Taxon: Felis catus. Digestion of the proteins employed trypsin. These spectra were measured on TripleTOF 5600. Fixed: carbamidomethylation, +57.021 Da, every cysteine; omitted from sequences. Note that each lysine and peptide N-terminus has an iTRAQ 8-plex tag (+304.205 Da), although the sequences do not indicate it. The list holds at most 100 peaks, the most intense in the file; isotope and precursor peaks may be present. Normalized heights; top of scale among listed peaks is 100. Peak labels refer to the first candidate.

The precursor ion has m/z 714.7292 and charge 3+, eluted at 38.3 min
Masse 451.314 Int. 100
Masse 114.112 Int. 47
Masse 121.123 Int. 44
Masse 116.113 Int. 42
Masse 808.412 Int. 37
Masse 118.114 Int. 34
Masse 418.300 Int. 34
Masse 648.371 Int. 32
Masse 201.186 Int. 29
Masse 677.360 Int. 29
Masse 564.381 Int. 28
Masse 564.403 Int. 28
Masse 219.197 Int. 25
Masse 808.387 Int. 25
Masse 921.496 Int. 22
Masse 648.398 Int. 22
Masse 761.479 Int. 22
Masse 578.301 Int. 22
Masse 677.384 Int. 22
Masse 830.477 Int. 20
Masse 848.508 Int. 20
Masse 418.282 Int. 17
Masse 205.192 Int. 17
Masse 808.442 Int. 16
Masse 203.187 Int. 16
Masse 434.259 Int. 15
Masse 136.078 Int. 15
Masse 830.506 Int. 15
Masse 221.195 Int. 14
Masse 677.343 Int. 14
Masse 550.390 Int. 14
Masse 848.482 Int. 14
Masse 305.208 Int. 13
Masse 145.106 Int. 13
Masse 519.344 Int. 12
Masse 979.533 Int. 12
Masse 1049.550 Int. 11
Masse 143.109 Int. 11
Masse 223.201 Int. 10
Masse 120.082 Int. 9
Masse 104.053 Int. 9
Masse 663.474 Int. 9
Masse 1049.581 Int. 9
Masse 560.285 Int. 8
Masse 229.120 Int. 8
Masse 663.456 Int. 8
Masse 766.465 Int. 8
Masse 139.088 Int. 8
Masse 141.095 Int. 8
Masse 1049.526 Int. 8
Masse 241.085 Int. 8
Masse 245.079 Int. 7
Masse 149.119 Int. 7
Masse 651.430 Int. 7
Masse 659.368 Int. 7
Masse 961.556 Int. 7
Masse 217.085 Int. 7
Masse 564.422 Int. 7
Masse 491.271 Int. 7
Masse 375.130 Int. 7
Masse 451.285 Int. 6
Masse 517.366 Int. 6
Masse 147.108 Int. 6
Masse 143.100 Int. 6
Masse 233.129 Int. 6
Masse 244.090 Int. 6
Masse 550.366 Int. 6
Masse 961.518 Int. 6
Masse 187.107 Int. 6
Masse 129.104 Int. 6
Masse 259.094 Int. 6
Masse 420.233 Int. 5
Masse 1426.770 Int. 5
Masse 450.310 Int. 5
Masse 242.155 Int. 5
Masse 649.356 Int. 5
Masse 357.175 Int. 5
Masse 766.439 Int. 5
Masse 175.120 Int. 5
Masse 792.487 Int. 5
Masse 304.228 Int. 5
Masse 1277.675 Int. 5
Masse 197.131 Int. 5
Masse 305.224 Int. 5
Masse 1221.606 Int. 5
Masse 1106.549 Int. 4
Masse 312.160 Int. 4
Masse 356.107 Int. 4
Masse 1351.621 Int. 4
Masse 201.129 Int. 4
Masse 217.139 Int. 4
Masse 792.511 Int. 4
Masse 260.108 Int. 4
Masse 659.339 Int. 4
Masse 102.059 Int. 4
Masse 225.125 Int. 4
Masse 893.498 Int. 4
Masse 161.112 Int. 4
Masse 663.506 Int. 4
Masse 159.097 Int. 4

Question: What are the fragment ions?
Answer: 451.31: y1 +K | 550.39: y2 +V | 651.43: y3 +T | 766.47: y4 +D | 434.26: b1 +E | 491.27: b2 +G | 578.30: b3 +S | 677.38: b4 +V | 808.41: b5 +M | 921.50: b6 +L | 1049.55: b7 +Q | 1277.68: b9 +ID | 848.51: y5-NH3 | 560.29: b3-H2O | 659.37: b4-H2O | 893.50: a6 | 357.18: internal-QID | 104.05: immonium M | 305.21: intact tag | 114.11: reporter | 116.11: reporter | 118.11: reporter

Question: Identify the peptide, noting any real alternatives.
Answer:
  EGSVMLQIDVDTVK | confident

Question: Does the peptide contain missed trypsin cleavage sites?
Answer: Zero.